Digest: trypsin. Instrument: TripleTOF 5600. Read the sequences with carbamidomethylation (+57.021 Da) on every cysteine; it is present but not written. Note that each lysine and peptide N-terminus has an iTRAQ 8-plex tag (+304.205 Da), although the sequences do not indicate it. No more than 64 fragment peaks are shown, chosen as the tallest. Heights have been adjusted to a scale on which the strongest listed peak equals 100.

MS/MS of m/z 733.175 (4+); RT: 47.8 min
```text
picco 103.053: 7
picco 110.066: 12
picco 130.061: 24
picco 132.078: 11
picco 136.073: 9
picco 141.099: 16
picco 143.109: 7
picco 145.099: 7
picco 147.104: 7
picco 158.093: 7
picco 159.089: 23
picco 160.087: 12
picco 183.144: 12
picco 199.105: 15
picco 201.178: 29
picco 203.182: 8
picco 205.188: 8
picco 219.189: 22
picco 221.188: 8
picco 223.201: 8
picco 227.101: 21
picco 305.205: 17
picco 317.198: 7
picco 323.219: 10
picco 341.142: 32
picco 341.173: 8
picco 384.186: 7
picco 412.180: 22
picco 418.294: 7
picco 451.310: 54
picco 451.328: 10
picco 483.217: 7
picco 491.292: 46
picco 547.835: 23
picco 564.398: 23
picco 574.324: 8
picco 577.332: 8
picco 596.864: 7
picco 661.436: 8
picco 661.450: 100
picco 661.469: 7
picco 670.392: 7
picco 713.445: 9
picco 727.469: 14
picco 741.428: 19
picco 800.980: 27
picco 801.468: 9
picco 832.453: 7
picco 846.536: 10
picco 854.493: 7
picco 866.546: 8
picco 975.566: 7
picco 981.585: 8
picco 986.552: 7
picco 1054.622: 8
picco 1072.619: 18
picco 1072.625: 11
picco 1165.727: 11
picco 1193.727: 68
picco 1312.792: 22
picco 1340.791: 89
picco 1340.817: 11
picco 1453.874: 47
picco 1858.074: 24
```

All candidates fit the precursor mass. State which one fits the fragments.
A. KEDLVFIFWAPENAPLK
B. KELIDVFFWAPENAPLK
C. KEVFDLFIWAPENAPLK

The peptide is KEDLVFIFWAPENAPLK (A). Matched b and y ions: 15 for A, 10 for B and 10 for C.

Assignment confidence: almost certain, 99%
Ions assigned: 451.310 [y1], 564.398 [y2], 661.450 [y3], 846.536 [y5], 975.566 [y6], 1072.625 [y7], 866.546 [b2], 981.585 [b3], 491.292 [b3++], 547.835 [b4++], 1193.727 [b5], 1340.791 [b6], 1453.874 [b7], 800.980 [b8++], 1858.074 [b10], 1054.622 [y7-H2O], 1165.727 [a5], 1312.792 [a6], 199.105 [int PE-CO], 227.101 [int PE], 341.142 [int PEN], 412.180 [int APEN], 159.089 [imm W]